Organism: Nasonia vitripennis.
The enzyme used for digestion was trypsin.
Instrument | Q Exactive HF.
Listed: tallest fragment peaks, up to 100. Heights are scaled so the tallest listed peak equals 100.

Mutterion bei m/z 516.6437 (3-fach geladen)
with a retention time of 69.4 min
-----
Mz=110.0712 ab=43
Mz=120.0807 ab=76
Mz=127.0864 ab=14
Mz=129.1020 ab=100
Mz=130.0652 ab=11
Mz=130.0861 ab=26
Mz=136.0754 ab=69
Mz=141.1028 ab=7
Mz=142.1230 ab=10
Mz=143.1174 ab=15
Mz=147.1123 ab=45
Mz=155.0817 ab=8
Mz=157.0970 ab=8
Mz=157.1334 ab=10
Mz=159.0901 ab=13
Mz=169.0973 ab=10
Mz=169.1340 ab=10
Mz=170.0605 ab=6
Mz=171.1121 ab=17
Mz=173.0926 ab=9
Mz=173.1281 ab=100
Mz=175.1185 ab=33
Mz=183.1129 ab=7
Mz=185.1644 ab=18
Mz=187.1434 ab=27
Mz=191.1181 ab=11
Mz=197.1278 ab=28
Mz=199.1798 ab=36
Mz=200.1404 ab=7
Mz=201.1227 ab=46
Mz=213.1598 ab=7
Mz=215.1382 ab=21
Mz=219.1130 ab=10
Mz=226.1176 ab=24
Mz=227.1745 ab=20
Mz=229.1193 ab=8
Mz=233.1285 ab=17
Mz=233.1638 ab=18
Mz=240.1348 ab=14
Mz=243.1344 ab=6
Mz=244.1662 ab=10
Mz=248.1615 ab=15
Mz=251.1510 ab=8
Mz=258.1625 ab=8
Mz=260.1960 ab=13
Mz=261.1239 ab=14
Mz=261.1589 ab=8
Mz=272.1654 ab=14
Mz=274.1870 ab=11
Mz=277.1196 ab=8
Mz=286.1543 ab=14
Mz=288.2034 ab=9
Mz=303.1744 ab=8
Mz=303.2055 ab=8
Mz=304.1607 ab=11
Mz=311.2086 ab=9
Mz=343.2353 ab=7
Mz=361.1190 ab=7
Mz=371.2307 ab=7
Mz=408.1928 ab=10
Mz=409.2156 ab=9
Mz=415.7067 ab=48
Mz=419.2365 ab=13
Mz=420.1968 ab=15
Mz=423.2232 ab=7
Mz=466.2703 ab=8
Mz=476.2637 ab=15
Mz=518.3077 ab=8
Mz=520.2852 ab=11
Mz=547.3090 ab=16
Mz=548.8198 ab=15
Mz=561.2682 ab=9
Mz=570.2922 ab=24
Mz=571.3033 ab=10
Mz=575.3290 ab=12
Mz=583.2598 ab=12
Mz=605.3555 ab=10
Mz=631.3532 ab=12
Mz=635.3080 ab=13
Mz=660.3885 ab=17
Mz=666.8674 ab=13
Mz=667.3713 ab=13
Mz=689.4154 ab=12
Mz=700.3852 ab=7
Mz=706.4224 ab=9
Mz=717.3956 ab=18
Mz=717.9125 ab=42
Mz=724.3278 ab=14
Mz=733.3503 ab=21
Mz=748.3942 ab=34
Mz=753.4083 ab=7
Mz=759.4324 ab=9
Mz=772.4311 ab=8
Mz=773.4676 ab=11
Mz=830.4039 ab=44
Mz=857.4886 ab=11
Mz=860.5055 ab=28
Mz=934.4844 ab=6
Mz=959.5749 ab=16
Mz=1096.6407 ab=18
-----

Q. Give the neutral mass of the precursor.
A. 1546.909 Da, calculated as (m/z − 1.00728) × 3.

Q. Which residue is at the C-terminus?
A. Lysine (K).

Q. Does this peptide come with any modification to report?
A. No, none to report.

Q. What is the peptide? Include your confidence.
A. IGPAIHVSLLAEVTK
How sure: 0.99

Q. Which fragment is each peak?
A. 110.0712 -> immonium H, 129.1020 -> y1-18, 130.0861 -> y1-17, 143.1174 -> a2, 147.1123 -> y1, 171.1121 -> b2, 226.1176 -> int GPA, 248.1615 -> y2, 419.2365 -> int PAIH, 476.2637 -> y4, 518.3077 -> int PAIHV, 547.3090 -> y5, 548.8198 -> y10(2+), 605.3555 -> y11(2+), 660.3885 -> y6, 689.4154 -> y13(2+), 717.9125 -> y14(2+), 773.4676 -> y7, 860.5055 -> y8, 959.5749 -> y9, 1096.6407 -> y10
Likely interfering peptide: SIPYFFEK/2 at m/z 515.77, with 201.1227 -> b2, 423.2232 -> y3, 570.2922 -> y4, 733.3503 -> y5, 830.4039 -> y6